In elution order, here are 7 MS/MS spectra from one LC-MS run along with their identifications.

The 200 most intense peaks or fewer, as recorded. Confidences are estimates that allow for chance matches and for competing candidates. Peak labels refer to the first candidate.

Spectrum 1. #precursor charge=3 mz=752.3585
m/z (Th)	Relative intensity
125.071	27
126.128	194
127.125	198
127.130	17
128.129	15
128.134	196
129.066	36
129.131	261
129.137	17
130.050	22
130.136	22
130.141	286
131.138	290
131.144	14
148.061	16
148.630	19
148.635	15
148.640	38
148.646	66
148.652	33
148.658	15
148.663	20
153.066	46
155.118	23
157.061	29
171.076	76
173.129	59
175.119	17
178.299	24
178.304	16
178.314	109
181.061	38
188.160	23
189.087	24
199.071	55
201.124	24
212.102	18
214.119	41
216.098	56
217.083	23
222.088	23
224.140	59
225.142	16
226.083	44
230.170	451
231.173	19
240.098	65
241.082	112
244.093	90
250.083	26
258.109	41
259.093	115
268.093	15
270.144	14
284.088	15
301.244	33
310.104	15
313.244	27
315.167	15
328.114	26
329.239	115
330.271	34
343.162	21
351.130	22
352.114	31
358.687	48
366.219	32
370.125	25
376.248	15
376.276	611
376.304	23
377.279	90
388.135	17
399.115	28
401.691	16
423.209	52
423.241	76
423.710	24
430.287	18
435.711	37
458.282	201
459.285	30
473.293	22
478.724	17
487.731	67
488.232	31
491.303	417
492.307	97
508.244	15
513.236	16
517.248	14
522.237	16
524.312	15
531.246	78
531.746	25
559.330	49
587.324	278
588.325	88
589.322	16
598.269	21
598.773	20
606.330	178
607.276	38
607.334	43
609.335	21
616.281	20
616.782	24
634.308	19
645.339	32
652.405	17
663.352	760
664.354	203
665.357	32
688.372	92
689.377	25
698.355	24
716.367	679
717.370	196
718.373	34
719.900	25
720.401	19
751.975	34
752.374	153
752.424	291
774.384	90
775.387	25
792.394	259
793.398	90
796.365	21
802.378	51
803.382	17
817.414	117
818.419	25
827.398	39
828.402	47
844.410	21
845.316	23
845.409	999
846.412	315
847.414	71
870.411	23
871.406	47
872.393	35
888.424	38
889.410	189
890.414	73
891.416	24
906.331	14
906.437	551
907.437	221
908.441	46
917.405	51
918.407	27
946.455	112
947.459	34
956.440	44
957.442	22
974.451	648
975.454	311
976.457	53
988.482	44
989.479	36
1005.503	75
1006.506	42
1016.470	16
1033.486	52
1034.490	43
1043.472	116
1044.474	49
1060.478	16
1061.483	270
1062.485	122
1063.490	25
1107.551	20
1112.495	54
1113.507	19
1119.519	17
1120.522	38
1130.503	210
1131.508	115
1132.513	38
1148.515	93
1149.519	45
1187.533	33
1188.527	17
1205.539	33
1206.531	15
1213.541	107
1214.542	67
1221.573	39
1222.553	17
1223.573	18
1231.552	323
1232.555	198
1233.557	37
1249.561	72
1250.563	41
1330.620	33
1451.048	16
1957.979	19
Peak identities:
ion	m/z
y1 +K[+229.1629]	376.276
y2 +D	491.303
y3 +D	606.330
y4 +G	663.352
y5 +E	792.394
y6 +N	906.437
y7 +V	1005.503
b1 +[+229.1629]-V	329.239
b2 +E	458.282
b3 +E	587.324
b4 +E	716.367
b5 +E	845.409
b6 +E	974.451
b7 +S	1061.483
b8 +S	1148.515
b9 +T	1249.561
y2-H2O	473.293
y4-H2O	645.339
y5-H2O	774.384
y6-H2O	888.424
y6-NH3	889.410
y7-NH3	988.482
b4-H2O	698.355
b5-H2O	827.398
b6-H2O	956.440
b7-H2O	1043.472
b8-H2O	1130.503
b9-H2O	1231.552
b10-H2O	1330.620
a1	301.244
a2	430.287
a3	559.330
a4	688.372
a5	817.414
a6	946.455
a7	1033.486
a8	1120.522
a9	1221.573
int. ST-H2O	171.076
int. TV-CO	173.129
int. ST	189.087
int. ES-H2O	199.071
int. TV	201.124
int. VN	214.119
int. NE-CO	216.098
int. ES	217.083
int. NE-H2O	226.083
int. EE-H2O	241.082
int. NE	244.093
int. EE	259.093
int. TVN	315.167
int. VNE	343.162
int. EEE-H2O	370.125
int. EEE	388.135
cleaved tag	230.170
reporter ion	126.128
reporter ion	127.125
reporter ion	127.130
reporter ion	128.129
reporter ion	128.134
reporter ion	129.131
reporter ion	129.137
reporter ion	130.136
reporter ion	130.141
reporter ion	131.138
reporter ion	131.144
cleaved tag 13C	231.173
y1 13C	377.279
b2 13C	459.285
y2 13C	492.307
b3 13C	588.325
y3 13C	607.334
y4 13C	664.354
y4 13C2	665.357
a4 13C	689.377
b4 13C	717.370
b4 13C2	718.373
y5-H2O 13C	775.387
y5 13C	793.398
a5 13C	818.419
b5-H2O 13C	828.402
b5 13C	846.412
b5 13C2	847.414
y6-NH3 13C	890.414
y6-NH3 13C2	891.416
y6 13C	907.437
y6 13C2	908.441
a6 13C	947.459
b6-H2O 13C	957.442
b6 13C	975.454
b6 13C2	976.457
y7-NH3 13C	989.479
y7 13C	1006.506
a7 13C	1034.490
b7-H2O 13C	1044.474
b7 13C	1062.485
b7 13C2	1063.490
b8-H2O 13C	1131.508
b8-H2O 13C2	1132.513
b8 13C	1149.519
b9-H2O 13C	1232.555
b9-H2O 13C2	1233.557
b9 13C	1250.563
Best candidate: [+229.1629]-VEEEEESSTVNEGDDK[+229.1629] selected as M+1
Confidence: 99%

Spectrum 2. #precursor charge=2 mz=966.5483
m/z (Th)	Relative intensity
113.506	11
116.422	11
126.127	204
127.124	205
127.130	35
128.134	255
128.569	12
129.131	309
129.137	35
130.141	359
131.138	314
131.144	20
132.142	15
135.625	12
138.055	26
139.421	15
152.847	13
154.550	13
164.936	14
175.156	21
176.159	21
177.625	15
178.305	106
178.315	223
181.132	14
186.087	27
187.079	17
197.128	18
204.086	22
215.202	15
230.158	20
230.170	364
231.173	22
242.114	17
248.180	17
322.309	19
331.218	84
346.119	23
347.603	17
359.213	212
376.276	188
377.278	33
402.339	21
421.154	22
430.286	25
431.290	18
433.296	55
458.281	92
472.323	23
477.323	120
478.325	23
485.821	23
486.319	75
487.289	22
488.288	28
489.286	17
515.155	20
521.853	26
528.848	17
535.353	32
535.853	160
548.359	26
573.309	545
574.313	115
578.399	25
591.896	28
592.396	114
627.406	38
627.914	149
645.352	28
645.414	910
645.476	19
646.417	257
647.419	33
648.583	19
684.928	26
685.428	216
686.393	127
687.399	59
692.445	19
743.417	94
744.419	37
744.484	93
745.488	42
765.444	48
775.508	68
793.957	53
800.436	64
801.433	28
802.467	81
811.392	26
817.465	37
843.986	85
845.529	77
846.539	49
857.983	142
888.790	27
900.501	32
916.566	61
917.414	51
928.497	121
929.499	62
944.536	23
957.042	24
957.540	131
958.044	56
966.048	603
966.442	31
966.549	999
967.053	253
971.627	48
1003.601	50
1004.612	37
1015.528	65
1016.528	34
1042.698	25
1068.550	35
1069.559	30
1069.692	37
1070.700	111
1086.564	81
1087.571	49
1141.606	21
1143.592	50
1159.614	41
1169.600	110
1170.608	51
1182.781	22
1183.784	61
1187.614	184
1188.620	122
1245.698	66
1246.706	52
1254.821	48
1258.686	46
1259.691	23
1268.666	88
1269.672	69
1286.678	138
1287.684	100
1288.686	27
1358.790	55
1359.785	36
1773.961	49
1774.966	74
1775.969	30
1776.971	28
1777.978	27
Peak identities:
ion	m/z
y1 +K[+229.1629]	376.276
y2 +T	477.323
y3 +A	548.359
y4 +P	645.414
y5 +V	744.484
y6 +T	845.529
y7 +A	916.566
y8 +S	1003.601
y11 +GGQ	1245.698
y12 +L	1358.790
b1 +[+229.1629]-E	359.213
b2 +V	458.281
b3 +D	573.309
b4 +L	686.393
b5 +G	743.417
b6 +G	800.436
b7 +Q	928.497
b8 +S	1015.528
b9 +A	1086.564
b10 +T	1187.614
b11 +V	1286.678
y4-H2O	627.406
b9-H2O	1068.550
b10-H2O	1169.600
b11-H2O	1268.666
a1	331.218
a2	430.286
a7	900.501
a10	1159.614
a11	1258.686
p-H2O++	957.042
p-NH3++	957.540
p++	966.048
int. GQ	186.087
int. VP	197.128
cleaved tag	230.170
reporter ion	126.127
reporter ion	127.124
reporter ion	127.130
reporter ion	128.134
reporter ion	129.131
reporter ion	129.137
reporter ion	130.141
reporter ion	131.138
reporter ion	131.144
reporter ion 13C	132.142
cleaved tag 13C	231.173
y1 13C	377.278
y2 13C	478.325
b3 13C	574.313
y4 13C	646.417
y4 13C2	647.419
b4 13C	687.399
b5 13C	744.419
y5 13C	745.488
b6 13C	801.433
y6 13C	846.539
b7 13C	929.499
p-NH3++ 13C	958.044
p++ 13C	966.549
p++ 13C2	967.053
y8 13C	1004.612
b8 13C	1016.528
b9-H2O 13C	1069.559
b9 13C	1087.571
b10-H2O 13C	1170.608
b10 13C	1188.620
y11 13C	1246.706
a11 13C	1259.691
b11-H2O 13C	1269.672
b11 13C	1287.684
b11 13C2	1288.686
y12 13C	1359.785
Best candidate: [+229.1629]-EVDLGGQSATVPATK[+229.1629] selected as M+1
Confidence: 99%

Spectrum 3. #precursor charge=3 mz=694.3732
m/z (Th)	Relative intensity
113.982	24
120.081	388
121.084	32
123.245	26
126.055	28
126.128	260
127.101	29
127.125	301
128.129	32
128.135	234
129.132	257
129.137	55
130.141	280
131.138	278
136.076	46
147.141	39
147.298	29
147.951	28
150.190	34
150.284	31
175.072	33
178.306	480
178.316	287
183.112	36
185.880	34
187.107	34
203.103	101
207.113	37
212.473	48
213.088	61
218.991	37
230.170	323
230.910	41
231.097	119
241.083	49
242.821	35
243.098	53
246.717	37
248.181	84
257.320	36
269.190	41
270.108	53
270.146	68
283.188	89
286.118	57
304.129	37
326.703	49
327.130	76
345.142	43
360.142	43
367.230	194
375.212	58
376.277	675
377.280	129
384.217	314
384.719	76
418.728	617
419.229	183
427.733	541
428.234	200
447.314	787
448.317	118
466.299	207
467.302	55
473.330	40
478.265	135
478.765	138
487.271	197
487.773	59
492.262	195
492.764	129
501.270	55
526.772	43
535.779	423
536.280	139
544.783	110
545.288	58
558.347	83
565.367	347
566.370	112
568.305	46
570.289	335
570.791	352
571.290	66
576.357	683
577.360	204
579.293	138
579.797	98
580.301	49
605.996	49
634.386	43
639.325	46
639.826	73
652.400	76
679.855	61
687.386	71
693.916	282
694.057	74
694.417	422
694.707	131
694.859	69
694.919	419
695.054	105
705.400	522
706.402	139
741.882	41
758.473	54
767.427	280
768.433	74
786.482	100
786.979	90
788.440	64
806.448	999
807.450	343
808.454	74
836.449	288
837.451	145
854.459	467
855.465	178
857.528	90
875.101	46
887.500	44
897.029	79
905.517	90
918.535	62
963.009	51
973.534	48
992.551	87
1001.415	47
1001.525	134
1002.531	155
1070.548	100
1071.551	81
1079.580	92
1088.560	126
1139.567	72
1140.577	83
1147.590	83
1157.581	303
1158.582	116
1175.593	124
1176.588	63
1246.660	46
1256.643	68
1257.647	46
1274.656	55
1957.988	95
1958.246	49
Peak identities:
ion	m/z
y1 +K[+229.1629]	376.277
y2 +A	447.314
y3 +E	576.357
y4 +E	705.400
y5 +T	806.448
y6 +V	905.517
y7 +S	992.551
y8 +S	1079.580
b1 +[+229.1629]-H	367.230
b2 +V	466.299
b3 +V	565.367
b3++	283.188
b4 +S	652.400
b4++	326.703
b5 +D	767.427
b5++	384.217
b6 +S	854.459
b6++	427.733
b7 +F	1001.525
b7++	501.270
b8 +S	1088.560
b8++	544.783
b9 +S	1175.593
b10 +V	1274.656
y3-H2O	558.347
y4-H2O	687.386
y5-H2O	788.440
y6-H2O	887.500
b4-H2O	634.386
b5-H2O++	375.212
b6-H2O	836.449
b6-H2O++	418.728
b7-H2O++	492.262
b8-H2O	1070.548
b8-H2O++	535.779
b9-H2O	1157.581
b9-H2O++	579.293
b10-H2O	1256.643
a7	973.534
a9	1147.590
a10	1246.660
int. SS	175.072
int. VS	187.107
int. TE-CO	203.103
int. TE-H2O	213.088
int. TE	231.097
int. TEE	360.142
F immonium	120.081
cleaved tag	230.170
reporter ion	126.128
reporter ion	127.125
reporter ion	128.129
reporter ion	128.135
reporter ion	129.132
reporter ion	129.137
reporter ion	130.141
reporter ion	131.138
F immonium 13C	121.084
y1 13C	377.280
b5++ 13C	384.719
b6-H2O++ 13C	419.229
b6++ 13C	428.234
y2 13C	448.317
b2 13C	467.302
b7-H2O++ 13C	492.764
b8-H2O++ 13C	536.280
b8++ 13C	545.288
b3 13C	566.370
y3 13C	577.360
b9-H2O++ 13C	579.797
b9-H2O++ 13C2	580.301
y4 13C	706.402
b5 13C	768.433
y5 13C	807.450
y5 13C2	808.454
b6-H2O 13C	837.451
b6 13C	855.465
b7 13C	1002.531
b8-H2O 13C	1071.551
b9-H2O 13C	1158.582
b9 13C	1176.588
b10-H2O 13C	1257.647
Best candidate: [+229.1629]-HVVSDSFSSVTEEAK[+229.1629] selected as M+1
Confidence: 99%

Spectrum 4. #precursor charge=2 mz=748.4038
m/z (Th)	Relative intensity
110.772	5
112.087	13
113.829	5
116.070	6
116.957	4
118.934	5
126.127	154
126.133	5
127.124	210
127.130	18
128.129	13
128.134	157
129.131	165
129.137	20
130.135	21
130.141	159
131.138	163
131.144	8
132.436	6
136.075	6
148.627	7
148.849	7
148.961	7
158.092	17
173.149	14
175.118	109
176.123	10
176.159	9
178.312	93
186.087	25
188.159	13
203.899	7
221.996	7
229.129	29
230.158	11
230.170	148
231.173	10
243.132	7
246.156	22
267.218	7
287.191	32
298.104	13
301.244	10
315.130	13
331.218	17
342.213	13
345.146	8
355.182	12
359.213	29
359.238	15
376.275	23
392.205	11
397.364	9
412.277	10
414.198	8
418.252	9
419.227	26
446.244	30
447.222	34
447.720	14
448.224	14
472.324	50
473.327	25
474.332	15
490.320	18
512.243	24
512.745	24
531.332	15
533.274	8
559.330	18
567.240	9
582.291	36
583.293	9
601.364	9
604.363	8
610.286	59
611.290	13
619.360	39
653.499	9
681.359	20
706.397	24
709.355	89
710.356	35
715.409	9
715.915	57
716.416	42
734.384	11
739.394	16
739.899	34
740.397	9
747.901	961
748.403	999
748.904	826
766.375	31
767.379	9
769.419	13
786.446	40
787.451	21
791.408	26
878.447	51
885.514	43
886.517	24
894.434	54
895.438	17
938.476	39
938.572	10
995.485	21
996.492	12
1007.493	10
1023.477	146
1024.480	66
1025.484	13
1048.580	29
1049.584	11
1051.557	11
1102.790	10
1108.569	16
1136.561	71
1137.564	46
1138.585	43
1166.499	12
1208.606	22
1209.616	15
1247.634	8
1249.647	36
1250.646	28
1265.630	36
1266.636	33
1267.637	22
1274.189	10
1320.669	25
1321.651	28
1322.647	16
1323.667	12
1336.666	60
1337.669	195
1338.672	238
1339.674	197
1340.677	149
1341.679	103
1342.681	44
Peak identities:
ion	m/z
y1 +R	175.118
y2 +A	246.156
y3 +I	359.238
y4 +L	472.324
y5 +E	601.364
y7 +GQ	786.446
y8 +V	885.514
y9 +Y	1048.580
y10 +C[+57.0215]	1208.606
b1 +[+229.1629]-G	287.191
b2 +C[+57.0215]	447.222
b3 +Y	610.286
b4 +V	709.355
b5 +G	766.375
b6 +Q	894.434
b7 +E	1023.477
b8 +L	1136.561
b9 +I	1249.647
b10 +A	1320.669
y1-NH3	158.092
y2-NH3	229.129
y3-NH3	342.213
y7-NH3	769.419
a2	419.227
a3	582.291
a4	681.359
a7	995.485
a8	1108.569
p-NH3++	739.394
p++	747.901
int. GQE	315.130
int. VGQE	414.198
R-NH3 immonium	112.087
Y immonium	136.075
cleaved tag	230.170
reporter ion	126.127
reporter ion	126.133
reporter ion	127.124
reporter ion	127.130
reporter ion	128.129
reporter ion	128.134
reporter ion	129.131
reporter ion	129.137
reporter ion	130.135
reporter ion	130.141
reporter ion	131.138
reporter ion	131.144
y1 13C	176.123
cleaved tag 13C	231.173
b2 13C	448.224
y4 13C	473.327
y4 13C2	474.332
a3 13C	583.293
b3 13C	611.290
b4 13C	710.356
p-NH3++ 13C	739.899
p-NH3++ 13C2	740.397
p++ 13C	748.403
p++ 13C2	748.904
b5 13C	767.379
y7 13C	787.451
y8 13C	886.517
b6 13C	895.438
a7 13C	996.492
b7 13C	1024.480
b7 13C2	1025.484
y9 13C	1049.584
b8 13C	1137.564
y10 13C	1209.616
b9 13C	1250.646
Best candidate: [+229.1629]-GC[+57.0215]YVGQELIAR selected as M+1
Confidence: 99%

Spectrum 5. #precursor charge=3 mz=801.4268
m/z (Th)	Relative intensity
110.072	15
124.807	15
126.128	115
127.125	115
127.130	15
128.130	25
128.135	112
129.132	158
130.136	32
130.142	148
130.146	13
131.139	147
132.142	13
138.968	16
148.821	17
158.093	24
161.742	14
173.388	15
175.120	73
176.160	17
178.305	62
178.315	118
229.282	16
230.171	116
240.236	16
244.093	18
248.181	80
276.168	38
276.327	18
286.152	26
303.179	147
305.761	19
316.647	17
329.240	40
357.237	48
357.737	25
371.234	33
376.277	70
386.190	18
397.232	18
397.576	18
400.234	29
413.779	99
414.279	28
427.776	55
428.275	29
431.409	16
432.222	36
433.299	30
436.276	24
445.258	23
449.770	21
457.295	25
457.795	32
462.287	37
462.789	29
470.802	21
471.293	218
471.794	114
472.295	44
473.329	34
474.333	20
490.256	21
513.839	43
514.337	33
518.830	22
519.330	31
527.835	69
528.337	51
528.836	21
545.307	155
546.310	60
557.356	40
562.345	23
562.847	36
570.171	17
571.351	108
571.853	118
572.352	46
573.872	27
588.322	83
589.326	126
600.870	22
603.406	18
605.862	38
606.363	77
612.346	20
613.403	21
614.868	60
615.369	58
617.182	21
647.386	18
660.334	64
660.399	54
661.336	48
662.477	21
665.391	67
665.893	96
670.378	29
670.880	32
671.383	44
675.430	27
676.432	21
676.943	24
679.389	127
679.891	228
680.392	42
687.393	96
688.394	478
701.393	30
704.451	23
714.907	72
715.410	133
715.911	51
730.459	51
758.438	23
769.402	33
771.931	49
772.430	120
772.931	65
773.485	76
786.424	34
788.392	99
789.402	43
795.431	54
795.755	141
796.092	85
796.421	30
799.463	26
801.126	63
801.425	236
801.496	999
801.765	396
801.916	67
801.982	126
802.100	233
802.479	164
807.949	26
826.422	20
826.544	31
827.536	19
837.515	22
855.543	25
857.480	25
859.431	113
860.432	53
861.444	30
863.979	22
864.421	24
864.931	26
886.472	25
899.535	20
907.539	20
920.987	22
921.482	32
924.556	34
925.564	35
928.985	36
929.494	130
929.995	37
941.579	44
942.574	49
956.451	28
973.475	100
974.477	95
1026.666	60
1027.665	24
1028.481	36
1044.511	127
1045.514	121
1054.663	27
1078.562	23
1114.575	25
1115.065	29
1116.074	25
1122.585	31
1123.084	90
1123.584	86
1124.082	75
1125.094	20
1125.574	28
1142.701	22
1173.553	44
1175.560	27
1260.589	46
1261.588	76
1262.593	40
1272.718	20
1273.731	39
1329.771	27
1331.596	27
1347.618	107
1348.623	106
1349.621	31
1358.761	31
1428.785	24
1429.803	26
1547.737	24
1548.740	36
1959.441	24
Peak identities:
ion	m/z
y1 +R	175.120
y2 +Q	303.179
y3 +E	432.222
y4 +I	545.307
y5 +D	660.334
y6 +Q	788.392
y7 +A	859.431
y8 +N	973.475
y9 +A	1044.511
y10 +E	1173.553
y11 +S	1260.589
y12 +S	1347.618
y14 +SI	1547.737
b3 +[+229.1629]-RLN	613.403
b4++ +Q	371.234
b5++ +L	427.776
b6 +S	941.579
b6++	471.293
b7 +I	1054.663
b7++	527.835
b8++ +S	571.351
b9++ +S	614.868
b10++ +E	679.389
b11++ +A	714.907
b12++ +N	771.931
b15++ +AQD	928.985
y1-NH3	158.093
y2-NH3	286.152
y6-NH3++	386.190
y8-NH3	956.451
b5-NH3	837.515
b6-NH3	924.556
b6-H2O++	462.287
b7-H2O++	518.830
b8-H2O++	562.345
b9-H2O++	605.862
b10-H2O++	670.378
b10-NH3++	670.880
a7	1026.666
cleaved tag	230.171
reporter ion	126.128
reporter ion	127.125
reporter ion	127.130
reporter ion	128.130
reporter ion	128.135
reporter ion	129.132
reporter ion	130.136
reporter ion	130.142
reporter ion	130.146
reporter ion	131.139
reporter ion 13C	132.142
b5++ 13C	428.275
b6-H2O++ 13C	462.789
b6++ 13C	471.794
b6++ 13C2	472.295
b7-H2O++ 13C	519.330
b7++ 13C	528.337
b7++ 13C2	528.836
y4 13C	546.310
b8-H2O++ 13C	562.847
b8++ 13C	571.853
b8++ 13C2	572.352
b9-H2O++ 13C	606.363
b9++ 13C	615.369
y5 13C	661.336
b10-NH3++ 13C	671.383
b10++ 13C	679.891
b10++ 13C2	680.392
b11++ 13C	715.410
b11++ 13C2	715.911
b12++ 13C	772.430
b12++ 13C2	772.931
y6 13C	789.402
y7 13C	860.432
b6-NH3 13C	925.564
b15++ 13C	929.494
b15++ 13C2	929.995
b6 13C	942.574
y8 13C	974.477
a7 13C	1027.665
y9 13C	1045.514
y11 13C	1261.588
y11 13C2	1262.593
y12 13C	1348.623
y12 13C2	1349.621
y14 13C	1548.740
Best candidate: [+229.1629]-RLNQLSISSEANAQDIEQR selected as M+1
Confidence: 99%

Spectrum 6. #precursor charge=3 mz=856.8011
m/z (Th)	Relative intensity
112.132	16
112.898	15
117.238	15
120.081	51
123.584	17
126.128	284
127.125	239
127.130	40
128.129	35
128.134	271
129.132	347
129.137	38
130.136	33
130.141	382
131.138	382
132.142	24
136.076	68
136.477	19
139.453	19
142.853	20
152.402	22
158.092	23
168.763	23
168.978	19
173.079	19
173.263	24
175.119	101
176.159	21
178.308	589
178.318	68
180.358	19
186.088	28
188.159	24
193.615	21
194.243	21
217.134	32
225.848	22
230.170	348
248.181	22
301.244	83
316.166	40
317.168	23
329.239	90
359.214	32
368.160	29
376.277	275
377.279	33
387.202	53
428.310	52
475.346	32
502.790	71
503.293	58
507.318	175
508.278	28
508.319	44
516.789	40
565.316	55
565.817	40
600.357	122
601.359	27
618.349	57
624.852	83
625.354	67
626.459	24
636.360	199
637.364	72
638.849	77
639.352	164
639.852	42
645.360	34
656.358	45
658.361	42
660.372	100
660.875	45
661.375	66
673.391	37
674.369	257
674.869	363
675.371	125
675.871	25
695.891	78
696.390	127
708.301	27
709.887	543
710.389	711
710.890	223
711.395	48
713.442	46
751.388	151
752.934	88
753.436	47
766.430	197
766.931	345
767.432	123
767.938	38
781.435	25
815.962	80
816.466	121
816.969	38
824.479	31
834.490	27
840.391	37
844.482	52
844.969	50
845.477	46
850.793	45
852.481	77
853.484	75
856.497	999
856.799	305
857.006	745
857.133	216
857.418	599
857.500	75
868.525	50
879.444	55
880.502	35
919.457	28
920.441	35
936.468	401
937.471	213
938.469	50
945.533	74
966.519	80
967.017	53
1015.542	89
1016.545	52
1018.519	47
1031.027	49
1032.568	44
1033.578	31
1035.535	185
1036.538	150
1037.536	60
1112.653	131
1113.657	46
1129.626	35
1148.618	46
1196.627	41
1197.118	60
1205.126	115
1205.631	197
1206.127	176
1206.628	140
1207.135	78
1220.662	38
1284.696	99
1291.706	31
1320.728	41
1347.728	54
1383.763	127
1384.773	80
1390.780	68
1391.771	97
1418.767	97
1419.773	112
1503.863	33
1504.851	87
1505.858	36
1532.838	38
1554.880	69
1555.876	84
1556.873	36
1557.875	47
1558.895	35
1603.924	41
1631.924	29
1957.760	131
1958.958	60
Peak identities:
ion	m/z
y1 +K[+229.1629]	376.277
y2 +M	507.318
y3 +E	636.360
y4 +D	751.388
y5 +Q	879.444
y6 +G	936.468
y7 +V	1035.535
y8 +I	1148.618
b1 +[+229.1629]-E	359.214
b4 +SAR	673.391
b7 +PVY	1032.568
b7++	516.789
b8 +P	1129.626
b8++	565.316
b9++ +F	638.849
b10 +A	1347.728
b10++	674.369
b11 +A	1418.767
b11++	709.887
b12++ +I	766.430
b13++ +V	815.962
b14++ +G	844.482
y3-H2O	618.349
y7-NH3	1018.519
b4-NH3	656.358
b6-NH3	852.481
b7-NH3	1015.542
b7-NH3++	508.278
a11	1390.780
int. GQ-CO	158.092
int. GQ	186.088
int. PFA	316.166
int. PFAA	387.202
F immonium	120.081
Y immonium	136.076
cleaved tag	230.170
reporter ion	126.128
reporter ion	127.125
reporter ion	127.130
reporter ion	128.129
reporter ion	128.134
reporter ion	129.132
reporter ion	129.137
reporter ion	130.136
reporter ion	130.141
reporter ion	131.138
reporter ion 13C	132.142
y1 13C	377.279
y2 13C	508.319
b8++ 13C	565.817
y3 13C	637.364
b9++ 13C	639.352
b9++ 13C2	639.852
b10++ 13C	674.869
b10++ 13C2	675.371
b10++ 13C3	675.871
b11++ 13C	710.389
b11++ 13C2	710.890
b11++ 13C3	711.395
b12++ 13C	766.931
b12++ 13C2	767.432
b12++ 13C3	767.938
b13++ 13C	816.466
b13++ 13C2	816.969
b6-NH3 13C	853.484
y6 13C	937.471
y6 13C2	938.469
b7-NH3 13C	1016.545
b7 13C	1033.578
y7 13C	1036.538
y7 13C2	1037.536
a11 13C	1391.771
b11 13C	1419.773
Best candidate: [+229.1629]-ESARPVYPFAAIVGQDEMK[+229.1629] selected as M+2
Confidence: 99%

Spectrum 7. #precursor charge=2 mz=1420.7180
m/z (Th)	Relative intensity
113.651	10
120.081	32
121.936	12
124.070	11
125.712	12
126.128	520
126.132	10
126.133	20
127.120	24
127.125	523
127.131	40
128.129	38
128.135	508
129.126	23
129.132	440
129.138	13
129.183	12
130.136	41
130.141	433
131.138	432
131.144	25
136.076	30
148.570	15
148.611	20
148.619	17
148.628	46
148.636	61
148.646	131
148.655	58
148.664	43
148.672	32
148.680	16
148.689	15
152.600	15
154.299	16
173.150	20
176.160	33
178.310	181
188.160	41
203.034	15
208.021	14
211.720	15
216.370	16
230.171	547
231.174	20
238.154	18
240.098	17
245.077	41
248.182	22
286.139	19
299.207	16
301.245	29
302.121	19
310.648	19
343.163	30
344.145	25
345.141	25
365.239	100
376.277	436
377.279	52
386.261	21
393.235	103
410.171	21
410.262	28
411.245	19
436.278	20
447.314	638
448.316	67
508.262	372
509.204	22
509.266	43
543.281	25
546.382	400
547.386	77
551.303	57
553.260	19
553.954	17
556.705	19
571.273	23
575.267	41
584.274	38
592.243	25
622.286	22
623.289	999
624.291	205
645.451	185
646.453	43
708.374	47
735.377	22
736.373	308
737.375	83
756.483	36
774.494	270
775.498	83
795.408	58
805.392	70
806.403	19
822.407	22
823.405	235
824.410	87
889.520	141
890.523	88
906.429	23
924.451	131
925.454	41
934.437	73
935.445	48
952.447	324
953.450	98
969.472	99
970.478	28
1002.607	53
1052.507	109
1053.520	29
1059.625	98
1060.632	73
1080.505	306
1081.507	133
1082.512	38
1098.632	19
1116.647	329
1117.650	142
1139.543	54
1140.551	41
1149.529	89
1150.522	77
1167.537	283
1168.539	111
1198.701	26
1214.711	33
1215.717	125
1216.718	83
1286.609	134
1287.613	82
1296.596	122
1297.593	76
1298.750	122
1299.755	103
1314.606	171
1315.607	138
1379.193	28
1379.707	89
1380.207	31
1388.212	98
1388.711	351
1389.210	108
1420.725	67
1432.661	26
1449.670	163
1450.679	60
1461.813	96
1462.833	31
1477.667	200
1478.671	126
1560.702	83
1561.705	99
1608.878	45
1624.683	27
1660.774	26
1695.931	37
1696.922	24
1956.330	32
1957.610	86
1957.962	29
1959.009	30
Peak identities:
ion	m/z
y1 +K[+229.1629]	376.277
y2 +A	447.314
y3 +V	546.382
y4 +V	645.451
y5 +E	774.494
y6 +D	889.520
y7 +I	1002.607
y8 +G	1059.625
y9 +G	1116.647
y10 +V	1215.717
b1 +[+229.1629]-Y	393.235
b2 +D	508.262
b3 +D	623.289
b4 +L	736.373
b5 +S	823.405
b6 +E	952.447
b7 +Q	1080.505
b8 +S	1167.537
b9 +F	1314.606
b10 +Y	1477.667
y5-H2O	756.483
y9-H2O	1098.632
y11-CH4SO	1298.750
y12-CH4SO	1461.813
y13-CH4SO	1608.878
b5-H2O	805.392
b6-H2O	934.437
b8-H2O	1149.529
b9-H2O	1296.596
b11-CH4SO	1560.702
a1	365.239
a4	708.374
a5	795.408
a6	924.451
a7	1052.507
a8	1139.543
a9	1286.609
a10	1449.670
p-CH4SO++	1388.212
int. DE	245.077
int. GID	286.139
int. GGID	343.163
int. DDL	344.145
int. SEQ	345.141
F immonium	120.081
Y immonium	136.076
cleaved tag	230.171
reporter ion	126.128
reporter ion	126.132
reporter ion	126.133
reporter ion	127.120
reporter ion	127.125
reporter ion	127.131
reporter ion	128.129
reporter ion	128.135
reporter ion	129.126
reporter ion	129.132
reporter ion	129.138
reporter ion	130.136
reporter ion	130.141
reporter ion	131.138
reporter ion	131.144
cleaved tag 13C	231.174
y1 13C	377.279
y2 13C	448.316
b2 13C	509.266
y3 13C	547.386
b3 13C	624.291
y4 13C	646.453
b4 13C	737.375
y5 13C	775.498
b5-H2O 13C	806.403
b5 13C	824.410
y6 13C	890.523
a6 13C	925.454
b6-H2O 13C	935.445
b6 13C	953.450
y8 13C	1060.632
b7 13C	1081.507
b7 13C2	1082.512
y9 13C	1117.650
a8 13C	1140.551
b8-H2O 13C	1150.522
b8 13C	1168.539
y10 13C	1216.718
a9 13C	1287.613
b9-H2O 13C	1297.593
y11-CH4SO 13C	1299.755
b9 13C	1315.607
p-CH4SO++ 13C	1388.711
p-CH4SO++ 13C2	1389.210
a10 13C	1450.679
b10 13C	1478.671
b11-CH4SO 13C	1561.705
Best candidate: [+229.1629]-YDDLSEQSFYM[+15.9949]VGGIDEVVAK[+229.1629] selected as M+1
Confidence: 99%

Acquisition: The material is from Arabidopsis thaliana. Conditions of this sample: strain: Col-4; material: seedlings; genotype: wild type; medium: half-strength Murashige and Skoog, 1% sucrose, agar; fraction: 5. The proteins had been digested by trypsin. Peptides were fragmented with HCD and the spectra were recorded on Orbitrap Fusion Lumos.